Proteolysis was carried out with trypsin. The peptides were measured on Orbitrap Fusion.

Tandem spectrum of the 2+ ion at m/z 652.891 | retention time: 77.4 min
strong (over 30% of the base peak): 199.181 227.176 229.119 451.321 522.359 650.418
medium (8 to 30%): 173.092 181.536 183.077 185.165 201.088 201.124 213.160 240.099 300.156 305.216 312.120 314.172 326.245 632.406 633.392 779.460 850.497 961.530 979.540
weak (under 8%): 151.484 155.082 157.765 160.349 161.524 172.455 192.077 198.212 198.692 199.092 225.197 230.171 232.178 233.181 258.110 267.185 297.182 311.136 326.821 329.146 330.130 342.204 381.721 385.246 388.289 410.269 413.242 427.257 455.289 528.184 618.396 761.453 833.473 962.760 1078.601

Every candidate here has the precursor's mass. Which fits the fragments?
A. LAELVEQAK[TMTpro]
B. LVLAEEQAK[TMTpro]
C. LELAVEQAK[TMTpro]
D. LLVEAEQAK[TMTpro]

The peptide is LLVEAEQAK[TMTpro] (D).

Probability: 99%
Explained peaks: 451.32 -> y1, 522.36 -> y2, 650.42 -> y3, 779.46 -> y4, 850.50 -> y5, 979.54 -> y6, 1078.60 -> y7, 227.18 -> b2, 326.25 -> b3, 455.29 -> b4, 632.41 -> y3-H2O, 633.39 -> y3-NH3, 761.45 -> y4-H2O, 381.72 -> y4-NH3 2+, 833.47 -> y5-NH3, 961.53 -> y6-H2O, 199.18 -> a2, 173.09 -> EA-CO internal, 183.08 -> EA-H2O internal, 185.17 -> LV-CO internal, 201.09 -> EA internal, 201.12 -> VE-CO internal, 213.16 -> LV internal, 229.12 -> VE internal, 240.10 -> EQ-H2O internal, 258.11 -> EQ internal, 300.16 -> VEA internal, 311.14 -> AEQ-H2O internal, 312.12 -> EAE-H2O internal, 329.15 -> AEQ internal, 330.13 -> EAE internal, 342.20 -> LVE internal, 413.24 -> LVEA internal, 305.22 -> whole tag